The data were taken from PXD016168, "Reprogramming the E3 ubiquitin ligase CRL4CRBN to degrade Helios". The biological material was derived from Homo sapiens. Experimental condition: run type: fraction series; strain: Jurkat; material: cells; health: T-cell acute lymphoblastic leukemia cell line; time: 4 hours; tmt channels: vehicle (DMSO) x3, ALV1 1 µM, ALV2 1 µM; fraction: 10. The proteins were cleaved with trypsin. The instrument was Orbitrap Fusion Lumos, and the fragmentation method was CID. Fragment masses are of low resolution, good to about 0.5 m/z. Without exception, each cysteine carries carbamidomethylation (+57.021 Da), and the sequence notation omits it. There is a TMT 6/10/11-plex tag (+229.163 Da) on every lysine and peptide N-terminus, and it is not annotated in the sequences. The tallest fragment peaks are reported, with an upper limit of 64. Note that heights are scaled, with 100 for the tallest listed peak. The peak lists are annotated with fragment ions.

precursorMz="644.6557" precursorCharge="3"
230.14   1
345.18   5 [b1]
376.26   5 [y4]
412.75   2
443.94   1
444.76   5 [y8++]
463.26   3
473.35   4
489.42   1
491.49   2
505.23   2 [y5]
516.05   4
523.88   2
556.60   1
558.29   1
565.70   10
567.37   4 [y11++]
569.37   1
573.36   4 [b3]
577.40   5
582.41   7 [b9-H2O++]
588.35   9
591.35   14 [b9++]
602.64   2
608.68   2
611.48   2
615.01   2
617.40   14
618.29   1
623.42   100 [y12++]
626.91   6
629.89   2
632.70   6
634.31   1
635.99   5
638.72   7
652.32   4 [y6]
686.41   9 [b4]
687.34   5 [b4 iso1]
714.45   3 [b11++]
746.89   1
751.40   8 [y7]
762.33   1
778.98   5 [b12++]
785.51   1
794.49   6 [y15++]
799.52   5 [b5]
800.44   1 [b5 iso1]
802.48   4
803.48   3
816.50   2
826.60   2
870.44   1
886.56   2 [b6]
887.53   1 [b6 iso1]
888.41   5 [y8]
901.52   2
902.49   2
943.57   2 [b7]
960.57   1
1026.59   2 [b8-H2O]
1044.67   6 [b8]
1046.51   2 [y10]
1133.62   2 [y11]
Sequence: DPMLLSGTHVM[+15.9949]EGSGR - very high
Modified residues: oxidation on M11
Chemical formula: C77[13C]4H135N22[15N]O27S2
Precursor mass error: +0.5 ppm
Cleavages seen: 11 of 15
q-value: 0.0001
Neutral mass: 1930.945 Da